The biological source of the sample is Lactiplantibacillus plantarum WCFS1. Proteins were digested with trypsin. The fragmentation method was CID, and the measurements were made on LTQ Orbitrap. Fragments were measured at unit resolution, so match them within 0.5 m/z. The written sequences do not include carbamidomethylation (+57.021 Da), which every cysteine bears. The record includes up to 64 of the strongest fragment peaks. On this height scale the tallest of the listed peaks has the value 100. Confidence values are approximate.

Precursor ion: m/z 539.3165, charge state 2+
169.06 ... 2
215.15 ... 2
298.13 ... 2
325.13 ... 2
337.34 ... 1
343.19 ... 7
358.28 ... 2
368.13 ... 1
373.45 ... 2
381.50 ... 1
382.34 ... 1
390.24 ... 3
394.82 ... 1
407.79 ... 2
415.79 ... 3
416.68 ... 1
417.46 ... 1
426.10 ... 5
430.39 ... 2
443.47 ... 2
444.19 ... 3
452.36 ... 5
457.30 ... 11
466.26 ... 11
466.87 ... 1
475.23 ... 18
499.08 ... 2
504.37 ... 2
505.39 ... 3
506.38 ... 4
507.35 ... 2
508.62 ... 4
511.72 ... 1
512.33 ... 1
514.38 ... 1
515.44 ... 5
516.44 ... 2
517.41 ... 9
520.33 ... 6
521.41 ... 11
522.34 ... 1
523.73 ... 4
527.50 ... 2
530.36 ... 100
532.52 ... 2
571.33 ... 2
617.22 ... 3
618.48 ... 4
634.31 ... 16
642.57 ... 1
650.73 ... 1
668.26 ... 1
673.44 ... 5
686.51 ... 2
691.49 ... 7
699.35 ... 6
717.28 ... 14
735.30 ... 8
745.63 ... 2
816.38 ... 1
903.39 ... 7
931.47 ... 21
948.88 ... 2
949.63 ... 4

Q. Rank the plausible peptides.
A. RWYKTPVK - 90%

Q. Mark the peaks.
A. precursor-H2O++ (530.36), b7 (931.47), b4 (634.31), b5-H2O (717.28), b7-H2O++ (457.30), b7++ (466.26), y6 or b5 (735.30), y4 (444.19), b4-NH3 (617.22)

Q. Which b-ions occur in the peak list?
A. b4 and b7.

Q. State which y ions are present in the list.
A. y4.

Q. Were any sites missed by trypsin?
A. 2 missed: after R1 and K4.

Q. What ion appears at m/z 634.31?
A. The annotation at m/z 634.31 is b4, which stands for the first 4 residues (RWYK), charge 1+.